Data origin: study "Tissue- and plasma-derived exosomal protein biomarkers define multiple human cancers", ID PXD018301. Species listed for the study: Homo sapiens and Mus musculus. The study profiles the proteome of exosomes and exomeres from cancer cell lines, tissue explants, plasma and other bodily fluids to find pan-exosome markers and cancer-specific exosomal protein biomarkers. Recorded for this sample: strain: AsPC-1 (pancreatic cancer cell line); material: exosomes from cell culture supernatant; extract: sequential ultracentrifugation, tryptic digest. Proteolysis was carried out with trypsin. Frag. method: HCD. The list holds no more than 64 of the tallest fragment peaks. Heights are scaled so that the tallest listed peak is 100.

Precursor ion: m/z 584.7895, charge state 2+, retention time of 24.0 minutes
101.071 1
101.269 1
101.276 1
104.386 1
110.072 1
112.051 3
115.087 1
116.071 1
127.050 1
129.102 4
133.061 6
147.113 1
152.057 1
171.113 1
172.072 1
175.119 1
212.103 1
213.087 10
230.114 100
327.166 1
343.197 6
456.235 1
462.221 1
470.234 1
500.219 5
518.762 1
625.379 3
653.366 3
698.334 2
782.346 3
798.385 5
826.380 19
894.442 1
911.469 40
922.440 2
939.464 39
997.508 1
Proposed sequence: GNDGRPTQLPN (prob. 0.99)
Monoisotopic mass: 1167.5632 Da
Error: +1.0 ppm
Matched intensity: 87%
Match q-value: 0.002
Neutral mass: 1167.564 Da
Cleavage: one end was not made by the enzyme
Order taken from the database: G1-N2, D3-R5, P6-Q8
Fragment annotation:
101.071 → Imm-Q
133.061 → y1
172.072 → b2
212.103 → y2-18
213.087 → y2-17
230.114 → y2
327.166 → int. PTQ
343.197 → y3
470.234 → b9^2
500.219 → b5
518.762 → b10^2
798.385 → a8
826.380 → b8
911.469 → a9
922.440 → b9-17
939.464 → b9
997.508 → y9